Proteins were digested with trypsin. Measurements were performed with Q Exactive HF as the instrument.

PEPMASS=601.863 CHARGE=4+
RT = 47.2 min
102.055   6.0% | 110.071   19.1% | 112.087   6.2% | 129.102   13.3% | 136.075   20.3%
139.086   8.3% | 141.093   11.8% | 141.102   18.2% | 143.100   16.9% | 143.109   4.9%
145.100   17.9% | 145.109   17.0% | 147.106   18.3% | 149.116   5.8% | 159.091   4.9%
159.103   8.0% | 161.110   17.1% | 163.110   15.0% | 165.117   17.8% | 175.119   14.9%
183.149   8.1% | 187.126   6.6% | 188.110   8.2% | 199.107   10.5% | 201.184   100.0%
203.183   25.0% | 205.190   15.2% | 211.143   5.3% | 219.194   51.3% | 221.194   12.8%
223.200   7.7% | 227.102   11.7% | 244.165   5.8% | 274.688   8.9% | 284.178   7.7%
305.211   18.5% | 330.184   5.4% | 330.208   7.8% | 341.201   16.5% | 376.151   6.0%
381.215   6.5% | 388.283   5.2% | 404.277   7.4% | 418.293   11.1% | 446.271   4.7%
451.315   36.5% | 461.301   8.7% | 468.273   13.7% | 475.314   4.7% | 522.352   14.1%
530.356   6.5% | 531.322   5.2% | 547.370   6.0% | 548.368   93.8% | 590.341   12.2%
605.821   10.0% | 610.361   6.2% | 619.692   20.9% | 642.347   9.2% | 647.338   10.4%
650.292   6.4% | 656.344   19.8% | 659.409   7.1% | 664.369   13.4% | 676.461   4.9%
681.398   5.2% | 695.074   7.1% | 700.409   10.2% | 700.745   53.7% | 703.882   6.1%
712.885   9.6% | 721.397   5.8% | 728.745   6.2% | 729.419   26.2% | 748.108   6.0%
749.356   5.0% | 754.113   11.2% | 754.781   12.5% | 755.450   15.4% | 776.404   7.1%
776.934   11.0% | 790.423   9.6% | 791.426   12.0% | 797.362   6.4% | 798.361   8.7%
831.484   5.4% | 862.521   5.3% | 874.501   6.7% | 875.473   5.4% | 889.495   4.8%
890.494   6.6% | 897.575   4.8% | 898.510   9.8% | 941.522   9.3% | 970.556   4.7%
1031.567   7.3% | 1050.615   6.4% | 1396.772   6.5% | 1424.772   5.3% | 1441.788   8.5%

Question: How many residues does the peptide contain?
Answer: A total of 13 residues.

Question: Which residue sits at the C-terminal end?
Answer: Lysine, symbol K.

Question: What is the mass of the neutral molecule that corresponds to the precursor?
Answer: 2403.423 Da, where the mass equals 4 times (m/z − 1.00728).

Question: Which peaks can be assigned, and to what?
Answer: 112.087 [imm R-NH3]; 136.075 [imm Y]; 274.688 [y(2) 2+]; 305.211 [cleaved tag]; 341.201 [b(3) 2+]; 381.215 [b(4)-NH3 2+]; 446.271 [b(5) 2+]; 451.315 [y(1)]; 468.273 [b(1)]; 530.356 [y(2)-H2O]; 531.322 [b(7) 2+]; 548.368 [y(2)]; 605.821 [b(8) 2+]; 619.692 [b(11) 3+]; 647.338 [b(9)-H2O 2+]; 656.344 [b(9) 2+]; 664.369 [b(3)-NH3]; 681.398 [b(3)]; 703.882 [b(10)-H2O 2+]; 712.885 [b(10) 2+]; 862.521 [y(10) 2+]; 874.501 [b(5)-NH3]; 1396.772 [a(10)]; 1424.772 [b(10)]

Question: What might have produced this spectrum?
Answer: [+304.2054]-YGRPLLGC[+45.9877]TIK[+304.2054]PK[+304.2054]
Estimated confidence: very strong